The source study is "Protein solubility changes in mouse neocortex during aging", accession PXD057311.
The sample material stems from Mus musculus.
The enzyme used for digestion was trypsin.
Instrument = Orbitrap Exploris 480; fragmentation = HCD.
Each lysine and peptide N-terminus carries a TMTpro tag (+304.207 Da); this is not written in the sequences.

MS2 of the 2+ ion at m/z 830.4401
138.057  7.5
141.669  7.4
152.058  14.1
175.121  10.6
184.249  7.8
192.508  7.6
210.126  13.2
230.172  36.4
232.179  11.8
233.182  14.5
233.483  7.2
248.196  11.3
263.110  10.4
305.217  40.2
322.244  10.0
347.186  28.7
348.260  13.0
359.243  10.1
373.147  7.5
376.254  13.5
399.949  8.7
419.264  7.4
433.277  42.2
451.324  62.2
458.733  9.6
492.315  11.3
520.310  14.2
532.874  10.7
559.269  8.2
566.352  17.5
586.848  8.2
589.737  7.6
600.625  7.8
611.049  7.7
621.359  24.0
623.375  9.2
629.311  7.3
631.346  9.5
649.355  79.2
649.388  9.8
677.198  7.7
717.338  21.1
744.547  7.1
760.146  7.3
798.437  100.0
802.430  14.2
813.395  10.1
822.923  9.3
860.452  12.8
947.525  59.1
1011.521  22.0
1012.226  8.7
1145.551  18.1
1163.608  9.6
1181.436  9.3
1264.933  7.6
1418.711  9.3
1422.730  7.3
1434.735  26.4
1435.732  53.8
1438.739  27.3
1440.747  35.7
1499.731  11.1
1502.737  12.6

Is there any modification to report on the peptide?
Yes, list oxidation on M7.

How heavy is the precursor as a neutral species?
The neutral mass is 1658.866 Da, from (m/z − 1.00728) × 2.

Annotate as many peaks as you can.
451.324 y1 +K | 566.352 y2 +D | 1011.521 y6 | 433.277 b1 +Q | 520.310 b2 +S | 649.355 b3 +E | 860.452 b5 +PN | 649.388 y3-CH4SO | 947.525 y6-CH4SO | 631.346 b3-H2O | 1145.551 b8-CH4SO | 492.315 a2 | 621.359 a3 | 798.437 precursor-CH4SO++ | 305.217 intact tag

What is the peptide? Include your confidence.
QSEPNSM(ox)DK
Est. probability: 98%

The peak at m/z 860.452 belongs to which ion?
Ion b5 is the peak at m/z 860.452: the first 5 residues (QSEPN), charge 1+.

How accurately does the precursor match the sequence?
Calculated m/z 830.4288 implies an error of +13.6 ppm.

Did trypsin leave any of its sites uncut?
There are none.

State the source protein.
Sodium-driven chloride bicarbonate exchanger (Slc4a10, Q5DTL9), residues 246 to 254.